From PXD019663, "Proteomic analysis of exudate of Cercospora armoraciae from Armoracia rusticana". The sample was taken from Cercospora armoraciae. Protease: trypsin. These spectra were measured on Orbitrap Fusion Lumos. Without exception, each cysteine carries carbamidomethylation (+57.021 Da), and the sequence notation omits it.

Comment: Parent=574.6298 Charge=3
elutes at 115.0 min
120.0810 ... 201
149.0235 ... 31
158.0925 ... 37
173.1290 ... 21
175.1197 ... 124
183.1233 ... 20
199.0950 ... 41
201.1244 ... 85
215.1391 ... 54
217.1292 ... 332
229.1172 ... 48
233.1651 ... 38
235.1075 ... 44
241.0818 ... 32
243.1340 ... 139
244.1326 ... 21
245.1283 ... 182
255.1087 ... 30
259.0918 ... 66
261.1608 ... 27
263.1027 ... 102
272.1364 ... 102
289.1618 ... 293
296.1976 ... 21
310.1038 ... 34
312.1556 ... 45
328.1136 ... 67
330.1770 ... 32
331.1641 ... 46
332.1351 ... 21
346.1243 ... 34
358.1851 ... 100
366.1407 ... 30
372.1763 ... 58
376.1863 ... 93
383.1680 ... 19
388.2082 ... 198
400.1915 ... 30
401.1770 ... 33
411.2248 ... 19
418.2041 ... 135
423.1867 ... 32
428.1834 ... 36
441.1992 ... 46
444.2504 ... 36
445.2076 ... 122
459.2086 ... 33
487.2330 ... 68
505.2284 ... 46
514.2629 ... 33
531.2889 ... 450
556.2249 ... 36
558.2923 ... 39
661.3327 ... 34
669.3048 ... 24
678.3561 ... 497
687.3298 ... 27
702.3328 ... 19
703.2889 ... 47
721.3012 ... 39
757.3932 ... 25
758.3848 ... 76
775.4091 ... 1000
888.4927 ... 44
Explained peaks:
m/z 175.12: y1 +R
m/z 289.16: y2 +N
m/z 418.20: y3 +E
m/z 531.29: y4 +L
m/z 678.36: y5 +F
m/z 775.41: y6 +P
m/z 388.21: y6 2+
m/z 888.49: y7 +L
m/z 263.10: b2 +FD
m/z 376.19: b3 +L
m/z 505.23: b4 +E
m/z 721.30: b6 +ES
m/z 158.09: y1-NH3
m/z 272.14: y2-NH3
m/z 400.19: y3-H2O
m/z 401.18: y3-NH3
m/z 514.26: y4-NH3
m/z 661.33: y5-NH3
m/z 757.39: y6-H2O
m/z 758.38: y6-NH3
m/z 703.29: b6-H2O
m/z 235.11: a2
m/z 173.13: int SL-CO
m/z 201.12: int SL
m/z 215.14: int LE-CO
m/z 229.12: int DL
m/z 233.17: int FL-CO
m/z 241.08: int EE-H2O
m/z 243.13: int LE
m/z 245.13: int PF
m/z 259.09: int EE
m/z 261.16: int FL
m/z 328.11: int EES-H2O
m/z 346.12: int EES
m/z 372.18: int LEE
m/z 459.21: int LEES
m/z 120.08: Imm-F
Best candidate: FDLEESLLPFLENR 99%
Molecular formula: C79H120N18O25
Theoretical neutral mass: 1720.8672 Da
Bonds covered: 11 of 13
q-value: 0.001